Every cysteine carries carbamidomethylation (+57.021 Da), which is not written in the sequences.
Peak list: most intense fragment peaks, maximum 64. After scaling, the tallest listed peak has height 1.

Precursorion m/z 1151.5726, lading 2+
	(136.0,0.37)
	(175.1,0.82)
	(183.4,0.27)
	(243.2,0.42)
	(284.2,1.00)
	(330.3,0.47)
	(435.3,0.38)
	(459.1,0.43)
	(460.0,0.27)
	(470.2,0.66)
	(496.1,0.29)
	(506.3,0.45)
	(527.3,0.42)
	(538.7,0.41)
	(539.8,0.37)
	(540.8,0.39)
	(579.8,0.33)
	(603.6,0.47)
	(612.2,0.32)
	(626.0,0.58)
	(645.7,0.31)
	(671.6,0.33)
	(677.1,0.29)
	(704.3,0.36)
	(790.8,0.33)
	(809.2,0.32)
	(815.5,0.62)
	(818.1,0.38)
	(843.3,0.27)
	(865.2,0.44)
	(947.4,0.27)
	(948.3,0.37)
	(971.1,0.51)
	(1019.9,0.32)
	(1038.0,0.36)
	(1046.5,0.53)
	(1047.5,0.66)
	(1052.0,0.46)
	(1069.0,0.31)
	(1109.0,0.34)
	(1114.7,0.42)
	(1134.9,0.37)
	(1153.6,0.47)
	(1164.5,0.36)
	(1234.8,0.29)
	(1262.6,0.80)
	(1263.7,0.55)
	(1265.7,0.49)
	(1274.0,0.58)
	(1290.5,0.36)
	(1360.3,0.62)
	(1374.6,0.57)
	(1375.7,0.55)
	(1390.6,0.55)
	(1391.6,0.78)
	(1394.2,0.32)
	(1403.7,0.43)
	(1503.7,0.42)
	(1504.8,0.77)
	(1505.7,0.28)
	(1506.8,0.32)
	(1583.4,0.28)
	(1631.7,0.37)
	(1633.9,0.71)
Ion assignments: 175.1 y1 | 243.2 b2 | 459.1 b4 | 671.6 b6 | 947.4 y8 | 1046.5 y9 | 1262.6 y11 | 1263.7 y11 13C | 1390.6 y12 | 1503.7 y13 | 1631.7 y14
Candidates:
* LETDLVQIQSEVEDTVQEAR | 99%
Error: -1.3 ppm | Intensity explained: 19% | Bonds covered: 9 of 19 | Protein match: Myosin, heavy polypeptide 2, fast muscle specific isoform X1 (myhz2, Q6IQX1) | Position in protein: 1732-1751 | Organism: Danio rerio | Order not fixed by the main ion series: L1-E2, T3-D4, L5-V6, S10-E11, E13-A19

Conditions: The sample was prepared from Danio rerio. Experimental condition: material: extracellular vesicles. Protein cleavage by trypsin. Precursors were fragmented using HCD; instrument: LTQ Orbitrap. Fragments were measured at unit resolution, so match them within 0.5 m/z.